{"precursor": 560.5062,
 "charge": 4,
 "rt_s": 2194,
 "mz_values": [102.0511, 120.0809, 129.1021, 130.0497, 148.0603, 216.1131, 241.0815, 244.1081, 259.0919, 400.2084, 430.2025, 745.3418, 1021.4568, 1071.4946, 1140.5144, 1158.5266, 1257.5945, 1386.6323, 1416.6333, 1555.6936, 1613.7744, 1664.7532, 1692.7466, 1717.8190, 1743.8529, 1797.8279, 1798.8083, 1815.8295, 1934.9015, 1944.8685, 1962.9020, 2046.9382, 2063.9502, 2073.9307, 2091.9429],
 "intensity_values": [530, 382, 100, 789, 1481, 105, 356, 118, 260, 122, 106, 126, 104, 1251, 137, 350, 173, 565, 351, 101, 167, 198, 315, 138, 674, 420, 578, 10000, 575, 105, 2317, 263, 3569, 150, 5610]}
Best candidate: GWRPSSREDSVEARSDFEE (99%)
PTMs: none
Chemical formula: C93H139N29O36
Calculated monoisotopic mass: 2237.9938 Da
Error: +0.9 ppm
Matched intensity: 90%
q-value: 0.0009
Measured neutral mass: 2237.996 Da
Residues the ladder does not order: G1-W2, P4-D9, A13-R14, S15-D16
Peak assignments:
  1815.8295 b16
  2091.9429 b18
  2063.9502 a18
  1962.9020 b17
  148.0603 y1
  1071.4946 b9
  130.0497 y1-H2O
  1798.8083 b16-NH3
  1934.9015 a17
  1386.6323 b12
  1797.8279 b16-H2O
  120.0809 imm. F
  1158.5266 b10
  259.0919 y2-H2O
  1257.5945 b11
  1613.7744 b14
  2073.9307 b18-H2O
  1140.5144 b10-H2O
  400.2084 b3
  244.1081 b2
  430.2025 ARSD internal
  216.1131 a2

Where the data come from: The study covers Homo sapiens and Mus musculus. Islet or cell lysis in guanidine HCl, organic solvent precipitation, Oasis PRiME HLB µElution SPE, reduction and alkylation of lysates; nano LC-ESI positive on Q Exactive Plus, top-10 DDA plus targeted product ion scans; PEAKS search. A protease was not used on the sample before the peptides were measured.